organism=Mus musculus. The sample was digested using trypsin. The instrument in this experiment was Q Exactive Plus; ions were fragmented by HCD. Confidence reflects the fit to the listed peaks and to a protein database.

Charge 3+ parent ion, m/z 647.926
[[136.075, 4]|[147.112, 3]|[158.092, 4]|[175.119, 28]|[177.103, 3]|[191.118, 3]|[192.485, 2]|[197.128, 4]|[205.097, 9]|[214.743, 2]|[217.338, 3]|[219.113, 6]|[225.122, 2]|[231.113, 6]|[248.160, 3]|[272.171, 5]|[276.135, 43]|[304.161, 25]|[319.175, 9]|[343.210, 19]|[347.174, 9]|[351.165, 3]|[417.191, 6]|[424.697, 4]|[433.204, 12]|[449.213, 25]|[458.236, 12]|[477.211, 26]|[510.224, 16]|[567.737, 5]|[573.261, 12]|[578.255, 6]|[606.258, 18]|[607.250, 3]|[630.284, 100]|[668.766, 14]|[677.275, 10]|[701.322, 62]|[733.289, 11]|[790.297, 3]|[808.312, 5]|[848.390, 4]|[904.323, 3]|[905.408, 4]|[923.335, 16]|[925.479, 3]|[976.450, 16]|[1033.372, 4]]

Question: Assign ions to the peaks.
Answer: 175.119 y1 | 304.161 y2 | 433.204 y3 | 677.275 y5 | 417.191 y6²⁺ | 510.224 y8²⁺ | 567.737 y9²⁺ | 668.766 y11²⁺ | 733.289 y12²⁺ | 225.122 b2 | 477.211 b4 | 606.258 b5 | 808.312 b7 | 923.335 b8 | 158.092 y1-NH3 | 790.297 b7-H2O | 197.128 a2 | 449.213 a4 | 578.255 a5

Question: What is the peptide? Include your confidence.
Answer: [Gln->pyro-Glu]-QLDHESDDADREDEER
Match probability: 0.99